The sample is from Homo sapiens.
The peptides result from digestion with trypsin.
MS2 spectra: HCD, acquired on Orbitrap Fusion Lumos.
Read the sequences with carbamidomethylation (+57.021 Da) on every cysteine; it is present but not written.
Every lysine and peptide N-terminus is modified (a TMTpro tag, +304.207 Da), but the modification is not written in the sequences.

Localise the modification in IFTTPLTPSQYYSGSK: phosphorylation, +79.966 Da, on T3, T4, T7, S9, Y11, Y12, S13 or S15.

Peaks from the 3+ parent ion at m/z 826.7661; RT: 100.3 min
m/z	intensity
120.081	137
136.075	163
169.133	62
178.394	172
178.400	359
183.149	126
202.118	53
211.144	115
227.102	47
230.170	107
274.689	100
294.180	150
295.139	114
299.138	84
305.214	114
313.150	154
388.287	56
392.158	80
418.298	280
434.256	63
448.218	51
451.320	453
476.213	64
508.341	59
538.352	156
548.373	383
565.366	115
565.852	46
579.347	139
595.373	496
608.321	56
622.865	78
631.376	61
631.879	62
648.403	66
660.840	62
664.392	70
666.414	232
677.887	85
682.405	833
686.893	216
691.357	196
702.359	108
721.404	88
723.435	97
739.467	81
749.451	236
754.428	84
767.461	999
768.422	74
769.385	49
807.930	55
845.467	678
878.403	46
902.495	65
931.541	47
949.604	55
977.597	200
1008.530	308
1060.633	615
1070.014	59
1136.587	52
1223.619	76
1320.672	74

Site = T7; peptide = IFTTPLT[Phospho]PSQYYSGSK. Looking at y9++ at 660.840, y8 at 1223.619 and y9 at 1320.672, the match is with T7, not with S9. Fits T7, not T4: b4 at 767.461 and b6 at 977.597. Fits T7, not T3: b3 at 666.414, b4 at 767.461 and b6 at 977.597.

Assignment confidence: confident, 99%
What each peak is: 451.320 y1 | 538.352 y2 | 595.373 y3 | 682.405 y4 | 845.467 y5 | 1008.530 y6 | 1136.587 y7 | 1223.619 y8 | 1320.672 y9 | 660.840 y9++ | 418.298 b1 | 565.366 b2 | 666.414 b3 | 767.461 b4 | 977.597 b6 | 664.392 y4-H2O | 702.359 y10-H3PO4++ | 648.403 b3-H2O | 749.451 b4-H2O | 1060.633 b7-H3PO4 | 739.467 a4 | 949.604 a6 | 183.149 internal PL-CO | 211.144 internal PL | 295.139 internal PSQ-H2O | 313.150 internal PSQ | 392.158 internal PLT[Phospho] | 476.213 internal PSQY | 120.081 imm. F | 136.075 imm. Y | 305.214 whole tag